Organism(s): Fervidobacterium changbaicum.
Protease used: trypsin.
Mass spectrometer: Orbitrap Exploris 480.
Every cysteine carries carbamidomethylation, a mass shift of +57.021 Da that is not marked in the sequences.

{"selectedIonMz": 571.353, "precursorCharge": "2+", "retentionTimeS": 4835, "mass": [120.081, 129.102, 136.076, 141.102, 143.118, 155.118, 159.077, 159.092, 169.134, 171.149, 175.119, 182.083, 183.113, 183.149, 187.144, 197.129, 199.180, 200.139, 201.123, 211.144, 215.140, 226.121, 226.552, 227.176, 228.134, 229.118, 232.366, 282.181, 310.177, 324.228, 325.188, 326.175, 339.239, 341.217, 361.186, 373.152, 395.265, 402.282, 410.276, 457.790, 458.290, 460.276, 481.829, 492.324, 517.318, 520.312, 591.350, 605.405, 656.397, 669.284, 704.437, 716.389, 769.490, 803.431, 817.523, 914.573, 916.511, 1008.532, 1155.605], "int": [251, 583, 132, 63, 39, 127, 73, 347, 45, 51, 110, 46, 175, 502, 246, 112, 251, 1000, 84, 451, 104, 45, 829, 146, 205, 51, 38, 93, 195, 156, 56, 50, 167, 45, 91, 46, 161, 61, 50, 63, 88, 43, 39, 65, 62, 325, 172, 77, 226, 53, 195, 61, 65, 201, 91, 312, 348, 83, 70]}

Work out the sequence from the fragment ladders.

The precursor ion at m/z 571.353 carries charge 2+, so its neutral mass is 1140.691 Da.

y series, read from the C-terminus, starting from water plus a proton (19.018):
y1 182.083: +163.065 = Y
y2 310.177: +128.094 = K
y4 520.312: +210.135 = a mass that would fit L/I + P
y5 591.350: +71.038 = A
y6 704.437: +113.087 = L/I
y7 817.523: +113.086 = L/I
y8 914.573: +97.050 = P
MH+ minus the last y ion: 227.13 = a mass that would fit A + R, or L/I + N, or Q + V

The b-ion series, read from the N-terminus, with a start of 1.007 (one proton):
b2 228.134: +227.127 = a mass that would fit A + R, or L/I + N, or Q + V
b3 325.188: +97.054 = P

Together the steps give <227.127>PLLA<210.135>KY, with each open stretch written as its mass. Any L could be I.

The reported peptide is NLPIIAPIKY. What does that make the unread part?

The gap of 227.127 is NL, calculated 227.127.
The gap of 210.135 is PI, calculated 210.137.
Peptide mass: 1140.691 Da (calculated).

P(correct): 0.99
Ions assigned: 136.08: imm. Y, 182.08: y1, 200.14: a2, 228.13: b2, 282.18: int. IAP, 310.18: y2, 324.23: int. LPI, 325.19: b3, 339.24: int. PIK, 395.27: int. PIIA, 410.28: int. APIK, 457.79: y8++, 520.31: y4, 591.35: y5, 605.41: int. PIIAPI, 704.44: y6, 817.52: y7, 914.57: y8